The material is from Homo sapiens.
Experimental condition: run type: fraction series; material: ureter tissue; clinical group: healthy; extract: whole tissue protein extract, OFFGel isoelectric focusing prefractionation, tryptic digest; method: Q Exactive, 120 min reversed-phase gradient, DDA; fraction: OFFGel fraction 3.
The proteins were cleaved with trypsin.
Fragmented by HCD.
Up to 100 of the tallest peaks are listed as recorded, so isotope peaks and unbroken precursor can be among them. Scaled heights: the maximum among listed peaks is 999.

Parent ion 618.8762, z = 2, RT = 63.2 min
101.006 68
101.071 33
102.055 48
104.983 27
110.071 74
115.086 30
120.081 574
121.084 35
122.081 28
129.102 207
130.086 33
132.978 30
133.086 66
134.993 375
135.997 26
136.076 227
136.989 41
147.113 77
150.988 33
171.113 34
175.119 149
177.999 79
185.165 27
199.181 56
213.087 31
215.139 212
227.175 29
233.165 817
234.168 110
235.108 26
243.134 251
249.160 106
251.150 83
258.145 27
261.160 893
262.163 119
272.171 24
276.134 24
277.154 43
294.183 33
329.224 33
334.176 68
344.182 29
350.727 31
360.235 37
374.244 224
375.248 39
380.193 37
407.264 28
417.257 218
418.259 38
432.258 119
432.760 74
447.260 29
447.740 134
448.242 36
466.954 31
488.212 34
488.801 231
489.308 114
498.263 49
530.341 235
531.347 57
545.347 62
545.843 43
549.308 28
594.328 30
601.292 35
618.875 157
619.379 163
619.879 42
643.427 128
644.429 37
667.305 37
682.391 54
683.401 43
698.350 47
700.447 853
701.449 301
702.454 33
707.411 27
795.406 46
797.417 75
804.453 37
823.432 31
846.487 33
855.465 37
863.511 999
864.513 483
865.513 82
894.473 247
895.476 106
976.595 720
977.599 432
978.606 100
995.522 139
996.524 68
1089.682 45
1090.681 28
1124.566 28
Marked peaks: y1 +R at 175.119, y3 +GK at 360.235, y4 +G at 417.257, y5 +L at 530.341, y6 +L at 643.427, y7 +G at 700.447, y7²⁺ at 350.727, y8 +Y at 863.511, y8²⁺ at 432.258, y9 +L at 976.595, y9²⁺ at 488.801, y10 +L at 1089.682, y10²⁺ at 545.347, b2 +FL at 261.160, b3 +L at 374.244, b5 +YG at 594.328, b6 +L at 707.411, y8-NH3 at 846.487, a2 at 233.165, parent²⁺ at 618.875, internal GL at 171.113, internal LL-CO at 199.181, internal LL at 227.175, internal LY-CO at 249.160, internal LY at 277.154, internal LYG at 334.176, internal LLYG at 447.260, immonium F at 120.081, immonium Y at 136.076, immonium F M+1 at 121.084, a2 M+1 at 234.168, b2 M+1 at 262.163, b3 M+1 at 375.248, y4 M+1 at 418.259, y8²⁺ M+1 at 432.760, y5 M+1 at 531.347, parent²⁺ M+1 at 619.379, parent²⁺ M+2 at 619.879, y6 M+1 at 644.429, y7 M+1 at 701.449, y7 M+2 at 702.454, y8 M+1 at 864.513, y8 M+2 at 865.513, y9 M+1 at 977.599, y9 M+2 at 978.606, y10 M+1 at 1090.681
Assignment: FLLYGLLGGKR, probability 99%
Calculated monoisotopic mass: 1235.7390 Da; Mass error: -1.0 ppm; Protein's organism: Homo sapiens; Neutral mass: 1235.738 Da